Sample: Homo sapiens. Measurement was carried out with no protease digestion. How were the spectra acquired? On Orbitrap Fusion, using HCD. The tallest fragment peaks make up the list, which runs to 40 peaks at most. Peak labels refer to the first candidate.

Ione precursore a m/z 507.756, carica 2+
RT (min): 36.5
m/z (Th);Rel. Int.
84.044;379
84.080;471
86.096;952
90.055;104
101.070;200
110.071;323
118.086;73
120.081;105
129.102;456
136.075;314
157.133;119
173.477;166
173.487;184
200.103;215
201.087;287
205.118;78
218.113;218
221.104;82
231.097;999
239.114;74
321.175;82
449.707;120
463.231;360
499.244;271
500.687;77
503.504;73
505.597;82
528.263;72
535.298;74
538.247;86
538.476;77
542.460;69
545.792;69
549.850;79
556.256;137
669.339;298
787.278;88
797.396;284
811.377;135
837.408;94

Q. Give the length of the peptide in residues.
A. 9 residues.

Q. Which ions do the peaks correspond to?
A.
90.055	y1 +A
218.113	y2 +Q
556.256	b5
669.339	b6 +L
797.396	b7 +Q
463.231	b8++ +Q
200.103	y2-H2O
201.087	y2-NH3
538.247	b5-H2O
528.263	a5
499.244	parent-NH3++
84.044	immonium Q-NH3
86.096	immonium L/I
101.070	immonium Q
110.071	immonium H

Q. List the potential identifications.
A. GM[Oxidation]HTLLQQA
Probability: 0.99